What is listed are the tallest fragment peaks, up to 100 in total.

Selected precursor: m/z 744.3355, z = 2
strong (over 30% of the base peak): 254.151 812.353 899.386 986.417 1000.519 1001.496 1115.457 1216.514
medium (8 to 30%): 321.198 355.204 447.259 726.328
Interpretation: ATVTESSSYSQGDR
Est. probability: 90%
Chemical formula: C59H94N18O27; Precursor mass error: +1.9 ppm; Intensity explained: 74%; Bond coverage: 5 of 13; From protein: Uncharacterized protein (MXAN_2112, Q1DAI4); Protein positions: 600-613; Species: Myxococcus xanthus; Residues the ladder does not order: A1-V3, S8-R14
Interpreted peaks: 254.15 = b3-H2O; 812.35 = y7; 899.39 = y8; 986.42 = y9; 1115.46 = y10; 1216.51 = y11

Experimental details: The analysed material came from Myxococcus xanthus DK 1622. Sample conditions: strain: DK1622 background; material: cells. Proteins were subjected to digestion with trypsin. Instrument and fragmentation method: Orbitrap Exploris 480, HCD.